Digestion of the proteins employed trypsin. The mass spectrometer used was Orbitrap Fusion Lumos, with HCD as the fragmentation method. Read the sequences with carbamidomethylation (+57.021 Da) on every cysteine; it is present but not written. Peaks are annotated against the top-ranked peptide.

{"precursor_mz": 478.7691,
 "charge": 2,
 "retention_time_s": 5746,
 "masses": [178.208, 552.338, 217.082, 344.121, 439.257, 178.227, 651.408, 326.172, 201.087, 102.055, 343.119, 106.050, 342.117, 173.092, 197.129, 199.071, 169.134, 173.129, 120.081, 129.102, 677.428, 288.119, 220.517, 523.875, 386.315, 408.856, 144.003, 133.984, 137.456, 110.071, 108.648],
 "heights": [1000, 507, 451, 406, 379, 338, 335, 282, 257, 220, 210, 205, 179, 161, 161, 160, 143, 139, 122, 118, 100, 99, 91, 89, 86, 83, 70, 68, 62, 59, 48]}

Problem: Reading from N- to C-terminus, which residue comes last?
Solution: S = serine.

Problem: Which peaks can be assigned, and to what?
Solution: 106.050 y1 +S, 197.129 b2 +PV, 326.172 b3 +E, 439.257 b4 +L, 552.338 b5 +L, 651.408 b6 +V, 217.082 y2-H2O, 288.119 y3-H2O, 169.134 a2, 102.055 imm(E)

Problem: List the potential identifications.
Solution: PVELLVAES
Confidence in the match: 99%

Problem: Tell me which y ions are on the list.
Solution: y1.

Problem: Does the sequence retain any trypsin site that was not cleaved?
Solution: None present.

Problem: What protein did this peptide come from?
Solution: Alpha-1-B glycoprotein (A1BG, F7FJQ0), residues 541 to 549.

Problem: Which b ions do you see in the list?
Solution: b2, b3, b4, b5 and b6.